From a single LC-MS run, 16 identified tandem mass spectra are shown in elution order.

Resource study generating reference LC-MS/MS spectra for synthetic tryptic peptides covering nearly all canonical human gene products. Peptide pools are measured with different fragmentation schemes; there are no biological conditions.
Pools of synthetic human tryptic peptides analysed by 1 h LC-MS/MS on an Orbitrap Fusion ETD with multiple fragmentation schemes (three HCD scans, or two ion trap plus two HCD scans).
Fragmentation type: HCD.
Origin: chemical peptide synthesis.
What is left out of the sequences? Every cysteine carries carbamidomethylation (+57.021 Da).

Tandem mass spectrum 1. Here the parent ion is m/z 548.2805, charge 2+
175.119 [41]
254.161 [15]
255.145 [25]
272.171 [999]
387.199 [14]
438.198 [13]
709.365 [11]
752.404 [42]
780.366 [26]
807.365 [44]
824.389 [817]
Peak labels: {"y1": 175.119, "y2": 272.171, "b3": 387.199, "b7": 709.365, "b8": 824.389, "y2-H2O": 254.161, "y2-NH3": 255.145, "b8-NH3": 807.365, "internal PPGAD": 438.198}
Top candidate: RETPPGADPR, probable, 90%

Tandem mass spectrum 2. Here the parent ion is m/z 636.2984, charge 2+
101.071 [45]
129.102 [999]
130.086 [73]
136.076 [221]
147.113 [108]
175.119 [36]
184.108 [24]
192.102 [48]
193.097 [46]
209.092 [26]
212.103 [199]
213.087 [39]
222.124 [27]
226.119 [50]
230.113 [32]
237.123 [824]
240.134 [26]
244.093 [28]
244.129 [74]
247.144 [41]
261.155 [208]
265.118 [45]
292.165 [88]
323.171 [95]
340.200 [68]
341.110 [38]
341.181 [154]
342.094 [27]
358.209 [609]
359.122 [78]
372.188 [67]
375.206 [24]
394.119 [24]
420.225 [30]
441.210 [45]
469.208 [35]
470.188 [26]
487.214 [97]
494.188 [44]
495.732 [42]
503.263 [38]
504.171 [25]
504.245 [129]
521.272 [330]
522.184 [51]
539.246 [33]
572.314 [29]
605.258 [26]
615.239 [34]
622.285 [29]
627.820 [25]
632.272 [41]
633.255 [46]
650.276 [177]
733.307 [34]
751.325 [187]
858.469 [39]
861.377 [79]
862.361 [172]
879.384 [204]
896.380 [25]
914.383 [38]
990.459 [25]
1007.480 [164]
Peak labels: {"y1": 147.113, "y2": 261.155, "y3": 358.209, "y7": 879.384, "y8": 1007.480, "y8^2": 504.245, "b2": 265.118, "b4": 521.272, "b6": 751.325, "b7": 914.383, "y1-H2O": 129.102, "y1-NH3": 130.086, "y2-NH3": 244.129, "y3-H2O": 340.200, "y3-NH3": 341.181, "y7-H2O": 861.377, "y7-NH3": 862.361, "y8-NH3": 990.459, "y8-NH3^2": 495.732, "b3-H2O": 375.206, "b4-H2O": 503.263, "b6-H2O": 733.307, "b7-H2O": 896.380, "a2": 237.123, "internal PN-CO": 184.108, "internal PN": 212.103, "internal QD": 244.093, "internal YK": 292.165, "internal QDD": 359.122, "internal KQD": 372.188, "internal YKQ": 420.225, "internal KQDD": 487.214, "internal QDDY": 522.184, "imm(Q)": 101.071, "imm(Y)": 136.076}
Top candidate: TYKQDDYPNK, secure, 99%

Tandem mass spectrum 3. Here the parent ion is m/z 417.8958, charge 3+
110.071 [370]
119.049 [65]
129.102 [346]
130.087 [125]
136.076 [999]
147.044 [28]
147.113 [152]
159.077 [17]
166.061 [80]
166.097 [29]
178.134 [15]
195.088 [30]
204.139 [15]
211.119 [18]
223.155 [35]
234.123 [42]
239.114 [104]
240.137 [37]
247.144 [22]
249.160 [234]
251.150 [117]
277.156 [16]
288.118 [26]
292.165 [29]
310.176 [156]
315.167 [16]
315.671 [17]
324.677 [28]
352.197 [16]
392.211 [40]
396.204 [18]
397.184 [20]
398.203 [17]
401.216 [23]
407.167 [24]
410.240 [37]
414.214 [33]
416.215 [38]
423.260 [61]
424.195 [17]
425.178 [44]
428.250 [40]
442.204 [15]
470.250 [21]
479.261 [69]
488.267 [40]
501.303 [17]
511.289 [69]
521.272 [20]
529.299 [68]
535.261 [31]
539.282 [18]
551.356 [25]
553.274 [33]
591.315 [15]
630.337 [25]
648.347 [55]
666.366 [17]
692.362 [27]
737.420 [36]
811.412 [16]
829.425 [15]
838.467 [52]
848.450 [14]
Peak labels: {"y1": 147.113, "y2": 310.176, "y3": 423.260, "y4": 551.356, "y6": 737.420, "y7": 838.467, "y8^2": 488.267, "b2": 277.156, "b3": 414.214, "b7": 829.425, "y1-H2O": 129.102, "y1-NH3": 130.087, "y2-H2O": 292.165, "y8-H2O^2": 479.261, "b3-H2O": 396.204, "b7-H2O": 811.412, "a2": 249.160, "internal TG": 159.077, "internal HT-CO": 211.119, "internal IH-CO": 223.155, "internal HT": 239.114, "internal IH": 251.150, "internal TGE": 288.118, "internal GEK": 315.167, "internal IHT": 352.197, "internal TGEK": 416.215, "internal HTGE": 425.178, "internal GEKL": 428.250, "imm(H)": 110.071, "imm(Y)": 136.076}
Top candidate: YIHTGEKLYK, secure, 99%

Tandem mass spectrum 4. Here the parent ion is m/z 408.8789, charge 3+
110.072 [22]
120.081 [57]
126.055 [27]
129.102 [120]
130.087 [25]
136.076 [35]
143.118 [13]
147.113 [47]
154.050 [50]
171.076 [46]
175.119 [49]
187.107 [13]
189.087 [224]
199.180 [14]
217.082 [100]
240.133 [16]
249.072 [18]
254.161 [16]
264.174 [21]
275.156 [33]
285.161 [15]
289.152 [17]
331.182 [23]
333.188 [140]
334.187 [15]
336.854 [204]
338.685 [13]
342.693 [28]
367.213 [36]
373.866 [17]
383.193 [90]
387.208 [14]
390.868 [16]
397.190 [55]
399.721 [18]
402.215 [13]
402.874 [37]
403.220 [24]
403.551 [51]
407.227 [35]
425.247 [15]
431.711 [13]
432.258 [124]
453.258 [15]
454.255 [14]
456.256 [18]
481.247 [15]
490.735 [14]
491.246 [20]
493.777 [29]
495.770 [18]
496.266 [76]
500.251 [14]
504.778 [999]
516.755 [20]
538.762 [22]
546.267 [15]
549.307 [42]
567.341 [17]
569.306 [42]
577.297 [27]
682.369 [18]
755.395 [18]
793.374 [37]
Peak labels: {"y1": 175.119, "y3": 333.188, "y4": 432.258, "y5^2": 285.161, "y6": 755.395, "y7^2": 456.256, "y8^2": 504.778, "y8^3": 336.854, "b2": 217.082, "b6": 793.374, "b6^2": 397.190, "y8-H2O^2": 495.770, "y8-NH3^2": 496.266, "b9-H2O^2": 516.755, "a2": 189.087, "prec-H2O^3": 402.874, "internal VS": 187.107, "internal PR": 254.161, "internal PRWH": 577.297, "imm(H)": 110.072}
Top candidate: SEPRWHVSAR, secure, 99%

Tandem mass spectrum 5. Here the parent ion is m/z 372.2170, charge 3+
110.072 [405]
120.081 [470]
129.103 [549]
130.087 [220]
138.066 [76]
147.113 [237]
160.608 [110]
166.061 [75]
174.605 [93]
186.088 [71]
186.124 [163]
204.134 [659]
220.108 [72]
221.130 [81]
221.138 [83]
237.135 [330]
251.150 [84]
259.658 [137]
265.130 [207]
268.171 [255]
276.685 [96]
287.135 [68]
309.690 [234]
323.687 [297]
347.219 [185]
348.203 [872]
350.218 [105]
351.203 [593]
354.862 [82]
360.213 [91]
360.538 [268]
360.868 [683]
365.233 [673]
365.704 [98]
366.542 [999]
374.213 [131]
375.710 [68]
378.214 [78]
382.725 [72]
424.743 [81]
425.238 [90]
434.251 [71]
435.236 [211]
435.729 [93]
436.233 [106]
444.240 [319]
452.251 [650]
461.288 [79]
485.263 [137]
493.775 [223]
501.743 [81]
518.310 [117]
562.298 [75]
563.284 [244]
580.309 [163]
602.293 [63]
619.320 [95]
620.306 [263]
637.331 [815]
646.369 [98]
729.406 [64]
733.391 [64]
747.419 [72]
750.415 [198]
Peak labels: {"y1": 147.113, "y2": 204.134, "y3": 351.203, "y4": 452.251, "y5": 580.309, "y6": 637.331, "y7": 750.415, "y7^2": 375.710, "y8^2": 444.240, "y9^2": 493.775, "b3": 365.233, "b5^2": 268.171, "b7^2": 382.725, "y1-H2O": 129.103, "y1-NH3": 130.087, "y2-H2O": 186.124, "y5-H2O": 562.298, "y5-NH3": 563.284, "y6-H2O": 619.320, "y6-NH3": 620.306, "y7-NH3": 733.391, "y8-H2O^2": 435.236, "y8-NH3^2": 435.729, "y9-NH3^2": 485.263, "b3-H2O": 347.219, "b3-NH3": 348.203, "b3-NH3^2": 174.605, "b4-NH3": 461.288, "b5-NH3": 518.310, "b5-NH3^2": 259.658, "b6-NH3": 646.369, "b6-NH3^2": 323.687, "b7-NH3": 747.419, "b7-NH3^2": 374.213, "prec-NH3^3": 366.542, "internal GQ": 186.088, "internal VH": 237.135, "internal HI": 251.150, "internal GQT": 287.135, "internal VHI": 350.218, "internal HIGQ": 436.233, "imm(H)": 110.072, "imm(F)": 120.081}
Top candidate: KVHIGQTFGK, secure, 99%

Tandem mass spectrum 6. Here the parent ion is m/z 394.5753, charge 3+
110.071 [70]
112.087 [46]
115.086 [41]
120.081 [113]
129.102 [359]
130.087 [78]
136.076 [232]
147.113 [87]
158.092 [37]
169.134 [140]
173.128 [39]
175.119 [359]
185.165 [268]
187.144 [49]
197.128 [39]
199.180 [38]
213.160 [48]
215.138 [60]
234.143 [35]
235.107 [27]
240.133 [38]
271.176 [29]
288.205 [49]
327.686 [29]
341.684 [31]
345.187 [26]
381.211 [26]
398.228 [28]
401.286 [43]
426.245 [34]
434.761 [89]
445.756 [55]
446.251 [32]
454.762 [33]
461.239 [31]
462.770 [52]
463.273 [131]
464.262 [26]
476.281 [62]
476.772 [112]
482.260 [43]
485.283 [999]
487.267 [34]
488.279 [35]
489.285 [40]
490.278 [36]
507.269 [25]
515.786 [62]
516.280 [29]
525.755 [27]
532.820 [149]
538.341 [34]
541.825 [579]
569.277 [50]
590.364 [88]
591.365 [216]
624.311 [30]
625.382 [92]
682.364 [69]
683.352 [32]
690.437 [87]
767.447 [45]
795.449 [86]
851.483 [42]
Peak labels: {"y1": 175.119, "y2": 288.205, "y3": 401.286, "y4": 538.341, "y5": 625.382, "y7^2": 434.761, "y8^2": 485.283, "y9^2": 541.825, "b2": 213.160, "y1-NH3": 158.092, "y2-NH3": 271.176, "y7-NH3": 851.483, "y7-NH3^2": 426.245, "y8-H2O^2": 476.281, "y8-NH3^2": 476.772, "y9-H2O^2": 532.820, "a2": 185.165, "internal LT-CO": 187.144, "internal LT-H2O": 197.128, "internal LT": 215.138, "internal TSR": 345.187, "imm(H)": 110.071, "imm(R-NH3)": 112.087}
Top candidate: VLTSRSHLIR, secure, 99%

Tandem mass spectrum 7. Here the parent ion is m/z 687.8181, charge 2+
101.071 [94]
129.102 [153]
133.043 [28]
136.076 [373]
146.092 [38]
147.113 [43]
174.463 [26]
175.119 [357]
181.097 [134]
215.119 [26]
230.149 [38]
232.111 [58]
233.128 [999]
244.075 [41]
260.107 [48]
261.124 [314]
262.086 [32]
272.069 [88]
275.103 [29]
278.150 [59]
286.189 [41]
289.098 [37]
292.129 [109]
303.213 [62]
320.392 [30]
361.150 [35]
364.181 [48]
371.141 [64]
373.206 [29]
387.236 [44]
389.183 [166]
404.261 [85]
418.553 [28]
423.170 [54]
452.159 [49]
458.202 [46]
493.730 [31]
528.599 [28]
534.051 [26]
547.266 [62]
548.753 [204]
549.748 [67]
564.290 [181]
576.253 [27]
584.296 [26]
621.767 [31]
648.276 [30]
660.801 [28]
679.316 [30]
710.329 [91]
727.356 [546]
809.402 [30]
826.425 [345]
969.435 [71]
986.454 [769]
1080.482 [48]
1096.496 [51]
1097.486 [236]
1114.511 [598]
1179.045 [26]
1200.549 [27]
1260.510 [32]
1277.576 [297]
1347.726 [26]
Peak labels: {"y1": 175.119, "y2": 303.213, "y3": 404.261, "y4": 564.290, "y5": 727.356, "y5^2": 364.181, "y6": 826.425, "y7": 986.454, "y7^2": 493.730, "y8": 1114.511, "y9": 1277.576, "b2": 261.124, "b3": 389.183, "b5": 648.276, "y2-NH3": 286.189, "y3-NH3": 387.236, "y4-NH3": 547.266, "y5-NH3": 710.329, "y6-NH3": 809.402, "y7-NH3": 969.435, "y8-H2O": 1096.496, "y8-NH3": 1097.486, "y8-H2O^2": 548.753, "a2": 233.128, "internal TK": 230.149, "internal CV-CO": 232.111, "internal CT-H2O": 244.075, "internal CV": 260.107, "internal CT": 262.086, "internal QC": 289.098, "internal YQ": 292.129, "internal CVY": 423.170, "internal YQC": 452.159, "imm(Q)": 101.071, "imm(C(cam))": 133.043, "imm(Y)": 136.076}
Top candidate: PYQCVYCTKR, secure, 99%

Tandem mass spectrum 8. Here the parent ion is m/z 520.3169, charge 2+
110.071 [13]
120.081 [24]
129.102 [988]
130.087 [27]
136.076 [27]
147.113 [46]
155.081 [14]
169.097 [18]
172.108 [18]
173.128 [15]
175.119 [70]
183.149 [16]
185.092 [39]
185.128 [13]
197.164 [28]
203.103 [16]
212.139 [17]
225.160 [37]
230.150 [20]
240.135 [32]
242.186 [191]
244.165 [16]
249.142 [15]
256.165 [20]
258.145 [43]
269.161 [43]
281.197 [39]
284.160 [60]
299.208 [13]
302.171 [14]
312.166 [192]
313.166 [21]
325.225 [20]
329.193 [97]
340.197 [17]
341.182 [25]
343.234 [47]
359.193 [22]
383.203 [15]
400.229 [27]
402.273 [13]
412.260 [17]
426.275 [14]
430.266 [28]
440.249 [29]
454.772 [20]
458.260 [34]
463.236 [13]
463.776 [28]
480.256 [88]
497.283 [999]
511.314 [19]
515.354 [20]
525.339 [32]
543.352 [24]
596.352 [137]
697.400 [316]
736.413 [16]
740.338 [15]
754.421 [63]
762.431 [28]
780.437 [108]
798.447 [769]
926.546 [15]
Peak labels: {"y1": 175.119, "y3": 329.193, "y4": 400.229, "y5": 497.283, "y5^2": 249.142, "y6": 596.352, "y7": 697.400, "y8": 798.447, "y9": 926.546, "y9^2": 463.776, "b2": 242.186, "b3": 343.234, "b5": 543.352, "y3-NH3": 312.166, "y4-NH3": 383.203, "y5-NH3": 480.256, "y7-H2O^2": 340.197, "y8-H2O": 780.437, "y9-H2O^2": 454.772, "b2-NH3": 225.160, "b3-H2O": 325.225, "b4-H2O": 426.275, "b5-H2O": 525.339, "a5": 515.354, "prec-H2O^2": 511.314, "internal PG": 155.081, "internal PA": 169.097, "internal TT-H2O": 185.092, "internal TT": 203.103, "internal KT-H2O": 212.139, "internal KT": 230.150, "internal TTV-H2O": 284.160, "internal TTV": 302.171, "internal KTTV": 430.266}
Top candidate: LKTTVPAPGR, secure, 99%

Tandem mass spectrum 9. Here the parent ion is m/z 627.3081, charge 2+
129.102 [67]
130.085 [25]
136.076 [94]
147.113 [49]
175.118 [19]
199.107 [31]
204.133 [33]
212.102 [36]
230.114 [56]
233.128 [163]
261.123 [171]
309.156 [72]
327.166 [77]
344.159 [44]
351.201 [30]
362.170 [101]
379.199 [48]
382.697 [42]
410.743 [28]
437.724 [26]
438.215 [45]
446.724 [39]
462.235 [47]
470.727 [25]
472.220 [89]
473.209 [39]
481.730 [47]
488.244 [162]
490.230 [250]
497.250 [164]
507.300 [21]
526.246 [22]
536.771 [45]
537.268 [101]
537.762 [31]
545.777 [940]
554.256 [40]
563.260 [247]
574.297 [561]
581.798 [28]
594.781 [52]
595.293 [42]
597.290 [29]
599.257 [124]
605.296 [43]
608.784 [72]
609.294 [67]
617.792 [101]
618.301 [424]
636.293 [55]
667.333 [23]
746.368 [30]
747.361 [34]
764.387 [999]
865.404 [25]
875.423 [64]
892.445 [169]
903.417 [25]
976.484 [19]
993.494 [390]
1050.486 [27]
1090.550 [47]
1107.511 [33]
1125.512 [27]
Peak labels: {"y1": 147.113, "y2": 204.133, "y3": 351.201, "y4": 507.300, "y5": 667.333, "y6": 764.387, "y6^2": 382.697, "y7": 892.445, "y7^2": 446.724, "y8": 993.494, "y8^2": 497.250, "y9": 1090.550, "y9^2": 545.777, "b2": 261.123, "b3": 362.170, "b4": 490.230, "b7": 903.417, "b8": 1050.486, "b9": 1107.511, "b9^2": 554.256, "y1-H2O": 129.102, "y1-NH3": 130.085, "y6-NH3": 747.361, "y7-NH3": 875.423, "y7-NH3^2": 438.215, "y8-H2O^2": 488.244, "y9-H2O^2": 536.771, "y9-NH3^2": 537.268, "b3-H2O": 344.159, "b4-H2O": 472.220, "b4-NH3": 473.209, "a2": 233.128, "a4": 462.235, "prec-H2O^2": 618.301, "internal PT": 199.107, "internal TQ-H2O": 212.102, "internal TQ": 230.114, "internal PTQ-H2O": 309.156, "internal PTQ": 327.166, "imm(Y)": 136.076}
Top candidate: YPTQPCRFGK, secure, 99%

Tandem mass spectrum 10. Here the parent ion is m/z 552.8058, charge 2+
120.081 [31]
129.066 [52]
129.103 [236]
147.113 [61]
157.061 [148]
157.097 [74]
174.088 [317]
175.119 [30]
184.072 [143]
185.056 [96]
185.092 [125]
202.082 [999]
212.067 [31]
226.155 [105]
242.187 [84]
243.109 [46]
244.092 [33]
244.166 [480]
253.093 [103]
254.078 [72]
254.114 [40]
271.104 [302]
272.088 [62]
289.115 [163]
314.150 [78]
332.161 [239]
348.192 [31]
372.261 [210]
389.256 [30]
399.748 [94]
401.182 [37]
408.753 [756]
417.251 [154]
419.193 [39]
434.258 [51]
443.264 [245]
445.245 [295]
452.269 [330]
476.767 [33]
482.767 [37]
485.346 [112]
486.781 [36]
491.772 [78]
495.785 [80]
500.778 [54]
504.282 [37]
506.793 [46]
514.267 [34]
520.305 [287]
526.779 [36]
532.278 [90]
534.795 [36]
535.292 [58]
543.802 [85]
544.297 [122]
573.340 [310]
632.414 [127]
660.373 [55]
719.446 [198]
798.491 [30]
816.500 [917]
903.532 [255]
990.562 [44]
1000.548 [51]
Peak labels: {"y1": 147.113, "y2": 244.166, "y3": 372.261, "y4": 485.346, "y5": 632.414, "y6": 719.446, "y7": 816.500, "y7^2": 408.753, "y8": 903.532, "y8^2": 452.269, "y9": 990.562, "y9^2": 495.785, "b2": 202.082, "b3": 289.115, "y1-H2O": 129.103, "y2-H2O": 226.155, "y7-H2O": 798.491, "y7-H2O^2": 399.748, "y8-H2O^2": 443.264, "y9-H2O^2": 486.781, "b2-H2O": 184.072, "b2-NH3": 185.056, "b3-H2O": 271.104, "b3-NH3": 272.088, "a2": 174.088, "prec-H2O^2": 543.802, "prec-NH3^2": 544.297, "internal SP-CO": 157.097, "internal SP": 185.092, "internal LK": 242.187, "internal PSF-H2O": 314.150, "internal PSF": 332.161, "internal SFL": 348.192, "internal FLK": 389.256, "internal SPSF": 419.193, "internal PSFL": 445.245, "internal PSFLK": 573.340, "imm(F)": 120.081}
Top candidate: NSSPSFLKPK, secure, 99%

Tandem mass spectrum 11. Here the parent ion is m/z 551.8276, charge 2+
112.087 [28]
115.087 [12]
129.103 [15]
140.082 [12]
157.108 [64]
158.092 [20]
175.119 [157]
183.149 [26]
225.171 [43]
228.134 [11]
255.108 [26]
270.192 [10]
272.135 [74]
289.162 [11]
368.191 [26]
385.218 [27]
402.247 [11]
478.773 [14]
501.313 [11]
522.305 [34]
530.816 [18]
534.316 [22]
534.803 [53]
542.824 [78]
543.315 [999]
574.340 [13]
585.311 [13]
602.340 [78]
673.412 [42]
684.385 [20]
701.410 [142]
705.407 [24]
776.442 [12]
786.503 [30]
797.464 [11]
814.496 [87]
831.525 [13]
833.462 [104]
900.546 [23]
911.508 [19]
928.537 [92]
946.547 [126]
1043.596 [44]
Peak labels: {"y1": 175.119, "y2": 289.162, "y3": 402.247, "y4": 501.313, "y6": 705.407, "y7": 776.442, "y8": 833.462, "y9": 946.547, "b2": 270.192, "b6": 602.340, "b7": 701.410, "b8": 814.496, "b9": 928.537, "y1-H2O": 157.108, "y1-NH3": 158.092, "y2-NH3": 272.135, "y3-NH3": 385.218, "b6-NH3": 585.311, "b7-NH3": 684.385, "b8-NH3": 797.464, "b9-NH3": 911.508, "a7": 673.412, "a8": 786.503, "a9": 900.546, "prec-H2O^2": 542.824, "prec-NH3^2": 543.315, "internal LN": 228.134, "imm(R-NH3)": 112.087}
Top candidate: RIGAGFVLNR, secure, 99%

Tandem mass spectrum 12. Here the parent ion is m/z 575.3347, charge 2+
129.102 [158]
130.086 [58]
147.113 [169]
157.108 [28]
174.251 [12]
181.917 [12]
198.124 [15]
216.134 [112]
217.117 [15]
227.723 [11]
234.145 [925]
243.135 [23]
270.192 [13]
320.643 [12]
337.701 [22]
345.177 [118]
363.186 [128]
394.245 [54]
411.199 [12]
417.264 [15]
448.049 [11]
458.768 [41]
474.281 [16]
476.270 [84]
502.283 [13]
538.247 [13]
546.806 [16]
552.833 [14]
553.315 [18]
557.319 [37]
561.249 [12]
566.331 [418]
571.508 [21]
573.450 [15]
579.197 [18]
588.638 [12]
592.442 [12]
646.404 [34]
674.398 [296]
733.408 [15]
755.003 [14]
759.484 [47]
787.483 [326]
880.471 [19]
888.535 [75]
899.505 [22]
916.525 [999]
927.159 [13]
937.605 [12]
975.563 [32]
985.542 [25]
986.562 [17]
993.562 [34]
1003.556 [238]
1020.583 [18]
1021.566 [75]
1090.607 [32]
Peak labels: {"y1": 147.113, "y2": 234.145, "y3": 363.186, "y4": 476.270, "y7": 733.408, "y8": 880.471, "y9": 993.562, "b2": 270.192, "b3": 417.264, "b4": 474.281, "b6": 674.398, "b6^2": 337.701, "b7": 787.483, "b7^2": 394.245, "b8": 916.525, "b8^2": 458.768, "b9": 1003.556, "b9^2": 502.283, "y1-H2O": 129.102, "y1-NH3": 130.086, "y2-H2O": 216.134, "y2-NH3": 217.117, "y3-H2O": 345.177, "b5-H2O": 557.319, "b8-NH3": 899.505, "b9-H2O": 985.542, "a6": 646.404, "a7": 759.484, "a8": 888.535, "a9": 975.563, "prec-H2O^2": 566.331, "internal LE": 243.135}
Top candidate: RLFGTVLESK, secure, 99%

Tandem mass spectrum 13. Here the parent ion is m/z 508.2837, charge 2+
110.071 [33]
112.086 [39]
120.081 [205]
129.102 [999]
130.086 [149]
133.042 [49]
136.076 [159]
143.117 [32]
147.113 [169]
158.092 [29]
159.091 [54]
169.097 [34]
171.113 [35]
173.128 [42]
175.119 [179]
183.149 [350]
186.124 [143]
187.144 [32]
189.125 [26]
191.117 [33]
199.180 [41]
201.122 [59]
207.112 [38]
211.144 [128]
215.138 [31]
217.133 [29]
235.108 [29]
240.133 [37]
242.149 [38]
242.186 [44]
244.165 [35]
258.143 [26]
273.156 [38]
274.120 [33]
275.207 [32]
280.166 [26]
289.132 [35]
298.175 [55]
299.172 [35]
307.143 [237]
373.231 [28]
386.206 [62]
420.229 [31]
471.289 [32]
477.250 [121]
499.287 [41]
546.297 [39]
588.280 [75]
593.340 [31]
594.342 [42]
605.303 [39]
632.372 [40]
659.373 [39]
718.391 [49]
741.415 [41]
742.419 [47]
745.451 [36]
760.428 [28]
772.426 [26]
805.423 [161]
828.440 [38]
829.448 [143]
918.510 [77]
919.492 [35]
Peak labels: {"y1": 147.113, "y2": 307.143, "y3": 420.229, "y4": 477.250, "y5": 605.303, "y6": 718.391, "y7": 805.423, "y8": 918.510, "b2": 211.144, "b3": 298.175, "y1-H2O": 129.102, "y1-NH3": 130.086, "y2-H2O": 289.132, "y5-NH3": 588.280, "b3-H2O": 280.166, "a2": 183.149, "internal LQG": 299.172, "internal SLQG": 386.206, "imm(C(cam))": 133.042}
Top candidate: PLSLQGICK, secure, 99%

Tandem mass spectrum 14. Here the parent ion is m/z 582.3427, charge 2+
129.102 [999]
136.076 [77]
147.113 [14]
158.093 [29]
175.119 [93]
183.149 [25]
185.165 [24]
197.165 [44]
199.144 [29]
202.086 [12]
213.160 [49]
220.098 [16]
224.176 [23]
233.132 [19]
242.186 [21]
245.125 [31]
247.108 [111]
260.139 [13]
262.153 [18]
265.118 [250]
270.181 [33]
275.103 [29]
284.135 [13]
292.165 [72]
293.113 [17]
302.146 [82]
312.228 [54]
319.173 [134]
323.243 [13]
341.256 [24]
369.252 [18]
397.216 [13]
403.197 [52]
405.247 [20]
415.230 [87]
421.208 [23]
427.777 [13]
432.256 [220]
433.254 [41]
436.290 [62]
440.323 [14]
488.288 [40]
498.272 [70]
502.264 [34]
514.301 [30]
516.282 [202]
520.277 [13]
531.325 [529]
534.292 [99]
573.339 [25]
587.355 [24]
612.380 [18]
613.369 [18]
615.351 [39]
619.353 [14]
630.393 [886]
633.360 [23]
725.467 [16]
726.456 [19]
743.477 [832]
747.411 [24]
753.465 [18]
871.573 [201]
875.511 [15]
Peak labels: {"y1": 175.119, "y2": 262.153, "y3": 319.173, "y4": 432.256, "y5": 531.325, "y6": 630.393, "y7": 743.477, "y8": 871.573, "y8^2": 436.290, "b2": 293.113, "b3": 421.208, "b4": 534.292, "b5": 633.360, "y1-NH3": 158.093, "y2-NH3": 245.125, "y3-NH3": 302.146, "y4-NH3": 415.230, "y5-NH3": 514.301, "y6-H2O": 612.380, "y6-NH3": 613.369, "y7-H2O": 725.467, "y7-NH3": 726.456, "y8-NH3^2": 427.777, "b2-H2O": 275.103, "b3-H2O": 403.197, "b4-H2O": 516.282, "b5-H2O": 615.351, "a2": 265.118, "prec-H2O^2": 573.339, "internal LV-CO": 185.165, "internal VV": 199.144, "internal LV": 213.160, "internal KL": 242.186, "internal VLG": 270.181, "internal YK": 292.165, "internal LVV": 312.228, "internal KLV": 341.256, "internal VVLG": 369.252, "internal YKL": 405.247, "internal KLVV": 440.323, "imm(Y)": 136.076}
Top candidate: EYKLVVLGSR, secure, 99%

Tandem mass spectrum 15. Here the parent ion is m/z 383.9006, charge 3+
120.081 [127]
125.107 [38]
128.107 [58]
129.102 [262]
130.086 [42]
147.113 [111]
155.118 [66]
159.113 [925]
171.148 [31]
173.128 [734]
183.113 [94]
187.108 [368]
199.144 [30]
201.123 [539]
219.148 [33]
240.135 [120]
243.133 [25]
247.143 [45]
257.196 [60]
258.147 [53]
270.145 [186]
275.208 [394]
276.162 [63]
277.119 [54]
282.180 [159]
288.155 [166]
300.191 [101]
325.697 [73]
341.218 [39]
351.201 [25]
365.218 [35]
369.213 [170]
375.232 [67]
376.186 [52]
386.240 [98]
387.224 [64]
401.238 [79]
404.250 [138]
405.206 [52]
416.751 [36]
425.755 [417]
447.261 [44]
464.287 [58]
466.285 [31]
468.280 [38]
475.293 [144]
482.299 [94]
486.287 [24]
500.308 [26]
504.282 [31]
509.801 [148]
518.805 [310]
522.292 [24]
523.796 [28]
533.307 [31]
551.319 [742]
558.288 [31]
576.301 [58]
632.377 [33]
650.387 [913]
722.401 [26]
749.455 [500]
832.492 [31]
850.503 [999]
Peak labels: {"y1": 147.113, "y2": 275.208, "y3": 404.250, "y4": 551.319, "y4^2": 276.162, "y5": 650.387, "y5^2": 325.697, "y6": 749.455, "y6^2": 375.232, "y7": 850.503, "y7^2": 425.755, "y8^2": 475.293, "y9^2": 518.805, "b2": 201.123, "b3": 300.191, "b4": 401.238, "b5": 500.308, "y1-H2O": 129.102, "y1-NH3": 130.086, "y2-H2O": 257.196, "y3-H2O": 386.240, "y3-NH3": 387.224, "y4-H2O": 533.307, "y5-H2O": 632.377, "y7-H2O": 832.492, "y7-H2O^2": 416.751, "y8-H2O^2": 466.285, "y9-H2O^2": 509.801, "b2-H2O": 183.113, "b3-H2O": 282.180, "b5-H2O": 482.299, "a2": 173.128, "internal SV-CO": 159.113, "internal VV-CO": 171.148, "internal SV": 187.108, "internal VV": 199.144, "internal VF-CO": 219.148, "internal EK-H2O": 240.135, "internal VF": 247.143, "internal EK": 258.147, "internal SVT-H2O": 270.145, "internal FE": 277.119, "internal SVT": 288.155, "internal VFE": 376.186, "internal TVVF": 447.261, "internal VFEK": 504.282, "imm(F)": 120.081}
Top candidate: LSVTVVFEKK, secure, 99%

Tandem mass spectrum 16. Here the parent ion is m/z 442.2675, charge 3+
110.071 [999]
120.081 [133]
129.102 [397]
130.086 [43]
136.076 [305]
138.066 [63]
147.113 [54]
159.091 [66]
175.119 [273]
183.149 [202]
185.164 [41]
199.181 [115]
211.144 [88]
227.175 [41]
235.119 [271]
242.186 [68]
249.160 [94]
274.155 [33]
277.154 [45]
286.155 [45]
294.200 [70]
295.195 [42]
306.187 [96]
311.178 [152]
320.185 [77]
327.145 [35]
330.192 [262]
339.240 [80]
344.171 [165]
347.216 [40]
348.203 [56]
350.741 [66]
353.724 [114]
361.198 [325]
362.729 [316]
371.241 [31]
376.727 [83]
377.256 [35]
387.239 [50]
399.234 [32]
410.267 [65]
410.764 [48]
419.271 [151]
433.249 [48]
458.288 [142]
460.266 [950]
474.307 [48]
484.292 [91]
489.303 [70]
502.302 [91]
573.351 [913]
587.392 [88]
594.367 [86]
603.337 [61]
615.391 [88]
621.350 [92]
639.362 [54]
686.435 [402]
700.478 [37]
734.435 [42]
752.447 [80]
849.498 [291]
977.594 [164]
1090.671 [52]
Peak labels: {"y1": 175.119, "y2": 361.198, "y3": 460.266, "y4": 573.351, "y5": 686.435, "y6": 849.498, "y7": 977.594, "y7^2": 489.303, "y8": 1090.671, "y9^2": 594.367, "b2": 235.119, "b3": 348.203, "b5": 639.362, "b5^2": 320.185, "b6": 752.447, "b6^2": 376.727, "y2-NH3": 344.171, "b3-H2O": 330.192, "b4-H2O": 458.288, "b5-H2O": 621.350, "b5-H2O^2": 311.178, "b6-H2O": 734.435, "internal PL-CO": 183.149, "internal LI-CO": 199.181, "internal PL": 211.144, "internal LI": 227.175, "internal LK": 242.186, "internal YL-CO": 249.160, "internal YL": 277.154, "internal VW": 286.155, "internal PLK": 339.240, "internal PLKY": 502.302, "imm(H)": 110.071, "imm(Y)": 136.076, "imm(W)": 159.091}
Top candidate: HPLKYLIVWR, secure, 99%